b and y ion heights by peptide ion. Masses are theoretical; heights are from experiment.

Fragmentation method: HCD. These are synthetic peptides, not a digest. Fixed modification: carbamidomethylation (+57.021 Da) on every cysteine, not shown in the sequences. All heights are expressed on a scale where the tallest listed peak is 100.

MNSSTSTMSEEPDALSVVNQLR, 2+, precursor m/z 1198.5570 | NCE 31
m/z=175.119, ab=14, annotation=y1 / m/z=246.091, ab=9, annotation=b2 / m/z=288.203, ab=7, annotation=y2 / m/z=333.123, ab=8, annotation=b3 / m/z=416.262, ab=5, annotation=y3 / m/z=420.155, ab=3, annotation=b4
m/z=521.202, ab=3, annotation=b5 / m/z=530.305, ab=22, annotation=y4 / m/z=629.373, ab=24, annotation=y5 / m/z=709.282, ab=3, annotation=b7 / m/z=728.441, ab=9, annotation=y6 / m/z=815.473, ab=34, annotation=y7
m/z=840.323, ab=3, annotation=b8 / m/z=928.557, ab=15, annotation=y8 / m/z=999.595, ab=23, annotation=y9 / m/z=1114.621, ab=5, annotation=y10 / m/z=1185.440, ab=4, annotation=b11 / m/z=1211.674, ab=100, annotation=y11
m/z=1340.717, ab=31, annotation=y12 / m/z=1469.759, ab=18, annotation=y13 / m/z=1556.792, ab=35, annotation=y14 / m/z=1687.832, ab=22, annotation=y15 / m/z=1788.880, ab=5, annotation=y16 / m/z=1875.912, ab=11, annotation=y17

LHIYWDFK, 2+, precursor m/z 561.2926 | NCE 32
m/z=147.113, ab=17, annotation=y1 / m/z=251.150, ab=100, annotation=b2 / m/z=294.181, ab=59, annotation=y2 / m/z=364.234, ab=31, annotation=b3 / m/z=409.208, ab=14, annotation=y3 / m/z=504.751, ab=32, annotation=y7 2+
m/z=527.298, ab=4, annotation=b4 / m/z=595.287, ab=15, annotation=y4 / m/z=713.377, ab=1, annotation=b5 / m/z=758.351, ab=31, annotation=y5 / m/z=828.404, ab=9, annotation=b6 / m/z=871.435, ab=45, annotation=y6
m/z=1008.494, ab=3, annotation=y7

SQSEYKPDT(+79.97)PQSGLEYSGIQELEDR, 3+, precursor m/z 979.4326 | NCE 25
m/z=175.119, ab=8, annotation=y1 / m/z=216.098, ab=46, annotation=b2 / m/z=290.146, ab=12, annotation=y2 / m/z=303.130, ab=8, annotation=b3 / m/z=419.188, ab=20, annotation=y3 / m/z=432.173, ab=11, annotation=b4
m/z=523.759, ab=8, annotation=y9 2+ / m/z=532.273, ab=20, annotation=y4 / m/z=595.236, ab=29, annotation=b5 / m/z=605.291, ab=19, annotation=y10 2+ / m/z=661.315, ab=25, annotation=y5 / m/z=669.812, ab=12, annotation=y11 2+
m/z=671.272, ab=10, annotation=b11 2+ / m/z=714.788, ab=9, annotation=b12 2+ / m/z=723.331, ab=32, annotation=b6 / m/z=743.298, ab=14, annotation=b13 2+ / m/z=789.374, ab=64, annotation=y6 / m/z=798.381, ab=15, annotation=y14 2+
m/z=799.840, ab=19, annotation=b14 2+ / m/z=864.362, ab=41, annotation=b15 2+ / m/z=902.458, ab=22, annotation=y7 / m/z=910.937, ab=36, annotation=y16 2+ / m/z=935.411, ab=16, annotation=b8 / m/z=945.893, ab=24, annotation=b16 2+
m/z=959.479, ab=90, annotation=y8 / m/z=989.409, ab=21, annotation=b17 2+ / m/z=1017.920, ab=9, annotation=b18 2+ / m/z=1046.511, ab=100, annotation=y9 / m/z=1074.462, ab=16, annotation=b19 2+ / m/z=1107.484, ab=53, annotation=y19 2+
m/z=1138.491, ab=9, annotation=b20 2+ / m/z=1171.531, ab=13, annotation=y20 2+ / m/z=1203.013, ab=8, annotation=b21 2+ / m/z=1209.575, ab=87, annotation=y10 / m/z=1253.063, ab=15, annotation=y21 2+ / m/z=1317.584, ab=11, annotation=y22 2+
m/z=1338.617, ab=46, annotation=y11 / m/z=1341.536, ab=22, annotation=b11 / m/z=1361.100, ab=48, annotation=y23 2+ / m/z=1451.701, ab=7, annotation=y12 / m/z=1508.723, ab=15, annotation=y13 / m/z=1595.755, ab=14, annotation=y14

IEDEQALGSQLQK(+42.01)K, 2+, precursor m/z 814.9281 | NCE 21
m/z=147.113, ab=14, annotation=y1 / m/z=243.134, ab=9, annotation=b2 / m/z=317.218, ab=18, annotation=y2 / m/z=358.161, ab=7, annotation=b3 / m/z=445.277, ab=13, annotation=y3 / m/z=487.203, ab=11, annotation=b4
m/z=558.361, ab=11, annotation=y4 / m/z=571.830, ab=3, annotation=y10 2+ / m/z=615.262, ab=14, annotation=b5 / m/z=636.351, ab=3, annotation=y11 2+ / m/z=686.299, ab=34, annotation=b6 / m/z=686.420, ab=10, annotation=y5
m/z=693.865, ab=12, annotation=y12 2+ / m/z=741.875, ab=1, annotation=b13 2+ / m/z=758.386, ab=5, annotation=y13 2+ / m/z=773.452, ab=19, annotation=y6 / m/z=799.383, ab=38, annotation=b7 / m/z=830.473, ab=100, annotation=y7
m/z=856.405, ab=9, annotation=b8 / m/z=943.557, ab=45, annotation=y8 / m/z=1014.594, ab=32, annotation=y9 / m/z=1071.495, ab=8, annotation=b10 / m/z=1142.653, ab=12, annotation=y10 / m/z=1184.579, ab=10, annotation=b11
m/z=1271.695, ab=1, annotation=y11 / m/z=1312.638, ab=8, annotation=b12 / m/z=1386.722, ab=12, annotation=y12 / m/z=1482.743, ab=11, annotation=b13